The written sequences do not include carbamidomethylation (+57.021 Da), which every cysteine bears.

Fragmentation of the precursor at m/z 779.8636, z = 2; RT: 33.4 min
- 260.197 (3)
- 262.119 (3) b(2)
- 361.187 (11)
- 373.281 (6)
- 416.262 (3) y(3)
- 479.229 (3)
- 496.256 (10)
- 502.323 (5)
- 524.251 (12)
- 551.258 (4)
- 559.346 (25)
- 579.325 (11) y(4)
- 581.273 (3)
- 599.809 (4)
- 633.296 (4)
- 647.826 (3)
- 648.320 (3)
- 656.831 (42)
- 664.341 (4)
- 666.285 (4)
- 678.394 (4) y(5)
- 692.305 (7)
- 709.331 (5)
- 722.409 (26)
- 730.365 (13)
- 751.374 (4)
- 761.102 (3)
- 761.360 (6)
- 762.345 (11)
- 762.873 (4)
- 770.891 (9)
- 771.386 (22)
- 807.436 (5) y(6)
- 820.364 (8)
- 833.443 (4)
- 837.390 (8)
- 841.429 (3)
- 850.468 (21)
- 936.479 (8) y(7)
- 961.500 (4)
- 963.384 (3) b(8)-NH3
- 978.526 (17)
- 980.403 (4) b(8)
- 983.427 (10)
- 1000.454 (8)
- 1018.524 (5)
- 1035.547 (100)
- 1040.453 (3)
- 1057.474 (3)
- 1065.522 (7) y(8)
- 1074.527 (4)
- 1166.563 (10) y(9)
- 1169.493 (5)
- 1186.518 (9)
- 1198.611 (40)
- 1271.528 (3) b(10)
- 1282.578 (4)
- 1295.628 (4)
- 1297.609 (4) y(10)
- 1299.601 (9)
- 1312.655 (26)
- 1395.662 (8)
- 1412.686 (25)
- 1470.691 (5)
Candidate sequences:
* FNMTEEEVYQLR	probable, 90%
Theoretical neutral mass: 1557.7133 Da; Bond coverage: 9 of 11; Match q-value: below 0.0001; Source protein: Carbamoyl phosphate synthase large chain (carB, P63739); Protein positions: 499-510; Precursor neutral mass: 1557.713 Da

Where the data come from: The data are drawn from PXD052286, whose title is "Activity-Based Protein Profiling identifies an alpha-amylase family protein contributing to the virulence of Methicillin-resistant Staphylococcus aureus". The sample analysed here came from Staphylococcus aureus. Live cells labelled with biotinylated probes (2 µM) or DMSO, lysed in RIPA, streptavidin enrichment, on-bead trypsin digestion, C18 cleanup; nanoLC C18 60 min gradient, Orbitrap Exploris 480 DDA Top20; Proteome Discoverer 2.5. Experimental condition: strain: USA300 JE2; material: cells; medium: tryptic soy agar with 100 mM MgCl2; time: 24 h growth; extract: streptavidin enrichment of probe-labelled proteins. Digestion was done with trypsin. Fragmentation was done with CID.